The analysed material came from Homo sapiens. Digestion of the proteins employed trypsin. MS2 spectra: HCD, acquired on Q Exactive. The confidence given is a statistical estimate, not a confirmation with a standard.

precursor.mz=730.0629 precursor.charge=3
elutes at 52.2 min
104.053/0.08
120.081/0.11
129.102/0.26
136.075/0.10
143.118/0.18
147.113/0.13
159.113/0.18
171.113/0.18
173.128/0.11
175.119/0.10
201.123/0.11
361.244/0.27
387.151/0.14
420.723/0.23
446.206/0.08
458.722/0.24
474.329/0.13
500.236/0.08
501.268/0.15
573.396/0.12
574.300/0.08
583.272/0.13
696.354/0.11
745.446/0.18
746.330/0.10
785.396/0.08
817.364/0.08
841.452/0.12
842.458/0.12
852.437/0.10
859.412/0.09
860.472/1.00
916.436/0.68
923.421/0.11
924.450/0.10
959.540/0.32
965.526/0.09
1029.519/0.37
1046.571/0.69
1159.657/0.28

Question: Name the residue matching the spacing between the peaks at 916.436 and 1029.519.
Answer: For a gap of 113.083, the match is leucine or isoleucine (L/I), with residue mass 113.084.

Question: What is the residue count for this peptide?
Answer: 21 residues in total.

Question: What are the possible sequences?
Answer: VAGM[Oxidation]AKPNMIISVN[Deamidated]GDVITIK (firm, 99%)

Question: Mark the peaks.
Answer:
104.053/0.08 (immonium M)
120.081/0.11 (unknown)
129.102/0.26 (y1-H2O)
136.075/0.10 (unknown)
143.118/0.18 (a2)
147.113/0.13 (y1)
159.113/0.18 (unknown)
171.113/0.18 (b2)
173.128/0.11 (internal-IS-CO)
175.119/0.10 (unknown)
201.123/0.11 (internal-IS)
361.244/0.27 (y3)
387.151/0.14 (internal-VN[Deamidated]GD)
420.723/0.23 (unknown)
446.206/0.08 (b5)
458.722/0.24 (b9++)
474.329/0.13 (y4)
500.236/0.08 (unknown)
501.268/0.15 (unknown)
573.396/0.12 (y5)
574.300/0.08 (b6)
583.272/0.13 (unknown)
696.354/0.11 (unknown)
745.446/0.18 (y7)
746.330/0.10 (unknown)
785.396/0.08 (b8)
817.364/0.08 (unknown)
841.452/0.12 (unknown)
842.458/0.12 (y8-H2O)
852.437/0.10 (b9-CH4SO)
859.412/0.09 (unknown)
860.472/1.00 (y8)
916.436/0.68 (b9)
923.421/0.11 (unknown)
924.450/0.10 (unknown)
959.540/0.32 (y9)
965.526/0.09 (b10-CH4SO)
1029.519/0.37 (b10)
1046.571/0.69 (y10)
1159.657/0.28 (y11)

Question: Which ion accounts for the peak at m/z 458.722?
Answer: m/z 458.722 is assigned as b9++, that is, the first 9 residues (VAGMAKPNM), charge 2+.

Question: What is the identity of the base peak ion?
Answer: The m/z 860.472 peak is y8, meaning the last 8 residues (NGDVITIK), charge 1+.

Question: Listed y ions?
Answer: y1, y3, y4, y5, y7, y8, y9, y10 and y11.